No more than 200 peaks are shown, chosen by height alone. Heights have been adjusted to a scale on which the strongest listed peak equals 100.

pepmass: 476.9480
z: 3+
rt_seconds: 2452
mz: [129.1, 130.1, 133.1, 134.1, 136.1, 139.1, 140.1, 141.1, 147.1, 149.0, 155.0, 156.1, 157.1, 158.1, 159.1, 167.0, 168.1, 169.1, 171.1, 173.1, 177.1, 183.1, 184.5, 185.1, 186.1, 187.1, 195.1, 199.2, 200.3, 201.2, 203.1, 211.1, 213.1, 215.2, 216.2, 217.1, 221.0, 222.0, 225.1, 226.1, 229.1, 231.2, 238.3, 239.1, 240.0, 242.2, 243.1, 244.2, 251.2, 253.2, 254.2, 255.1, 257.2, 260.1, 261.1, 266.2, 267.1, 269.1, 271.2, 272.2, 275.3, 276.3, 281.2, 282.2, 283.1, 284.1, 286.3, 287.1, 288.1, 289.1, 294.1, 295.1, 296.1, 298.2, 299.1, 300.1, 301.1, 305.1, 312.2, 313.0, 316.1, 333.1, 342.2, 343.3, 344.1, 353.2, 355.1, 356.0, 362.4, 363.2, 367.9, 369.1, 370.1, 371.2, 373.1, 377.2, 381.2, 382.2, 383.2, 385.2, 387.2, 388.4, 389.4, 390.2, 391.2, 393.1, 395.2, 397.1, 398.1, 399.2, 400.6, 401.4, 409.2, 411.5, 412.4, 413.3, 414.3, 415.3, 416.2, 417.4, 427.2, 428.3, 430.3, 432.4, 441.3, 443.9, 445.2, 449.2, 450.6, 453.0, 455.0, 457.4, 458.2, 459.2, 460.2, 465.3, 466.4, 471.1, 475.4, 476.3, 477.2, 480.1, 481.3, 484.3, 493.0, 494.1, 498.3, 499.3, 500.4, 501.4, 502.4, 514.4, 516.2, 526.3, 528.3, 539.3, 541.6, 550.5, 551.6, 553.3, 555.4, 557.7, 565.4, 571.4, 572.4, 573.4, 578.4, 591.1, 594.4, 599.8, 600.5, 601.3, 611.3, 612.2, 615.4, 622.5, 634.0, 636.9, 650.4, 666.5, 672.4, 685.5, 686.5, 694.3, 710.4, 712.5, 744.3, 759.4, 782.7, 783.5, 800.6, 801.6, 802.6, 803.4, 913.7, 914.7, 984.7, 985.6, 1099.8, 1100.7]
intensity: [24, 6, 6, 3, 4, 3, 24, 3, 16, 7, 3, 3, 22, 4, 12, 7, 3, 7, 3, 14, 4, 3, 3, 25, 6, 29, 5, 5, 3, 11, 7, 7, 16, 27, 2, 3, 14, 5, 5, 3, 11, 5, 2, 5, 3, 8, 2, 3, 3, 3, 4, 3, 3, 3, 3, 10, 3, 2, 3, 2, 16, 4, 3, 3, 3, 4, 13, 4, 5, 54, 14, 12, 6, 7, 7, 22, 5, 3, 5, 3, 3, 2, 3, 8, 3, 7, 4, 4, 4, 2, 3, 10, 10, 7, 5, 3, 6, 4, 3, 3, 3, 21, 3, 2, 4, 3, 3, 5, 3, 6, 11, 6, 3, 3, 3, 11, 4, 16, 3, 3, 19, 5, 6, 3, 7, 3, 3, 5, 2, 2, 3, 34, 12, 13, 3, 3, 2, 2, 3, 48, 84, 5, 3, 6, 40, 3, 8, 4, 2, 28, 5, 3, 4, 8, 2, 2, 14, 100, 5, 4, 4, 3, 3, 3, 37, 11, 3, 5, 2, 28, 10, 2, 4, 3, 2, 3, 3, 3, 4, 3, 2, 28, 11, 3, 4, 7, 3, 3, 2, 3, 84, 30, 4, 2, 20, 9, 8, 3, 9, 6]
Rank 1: ETVDAIDLAILKK (very high)
Mods: none
Chemical formula: C64H113N15O21
Monoisotopic mass: 1427.8235 Da
Share of listed intensity explained: 36%
Taxon: Ruminiclostridium cellulolyticum
Peptide ends: one end was not made by the enzyme
Assignments:
ion	m/z
y1	147.1
b2-H2O	213.1
b2	231.2
y2	275.3
y6^2	343.3
y3	388.4
y3 iso1	389.4
y11^3 or y7^2	400.6
b4-H2O	427.2
b4-H2O iso1	428.3
b4	445.2
y8^2	457.4
y9^2	493.0
b5-H2O	498.3
b5-H2O iso1	499.3
y4	501.4
y4 iso1	502.4
b5	516.2
y10^2	550.5
y5	572.4
y5 iso1	573.4
y11^2	599.8
y6	685.5
y6 iso1	686.5
y7	800.6
y7 iso1	801.6
y8	913.7
y8 iso1	914.7
y9	984.7
y9 iso1	985.6
y10	1099.8
y10 iso1	1100.7

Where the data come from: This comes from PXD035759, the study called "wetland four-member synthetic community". Conditions of this sample: organism: Ruminiclostridium cellulolyticum + Desulfovibrio vulgaris + Methanospirillum hungatei + Methanosaeta concilii; strain: H10 + Hildenborough + JF-1 + GP6; material: cells (quad-culture cell pellet); medium: modified VM medium with 10 g/L cellulose. Protease for the digest: trypsin. The fragmentation method was HCD, and the measurements were made on LTQ Orbitrap Elite. Fragments were measured at unit resolution, so match them within 0.5 m/z.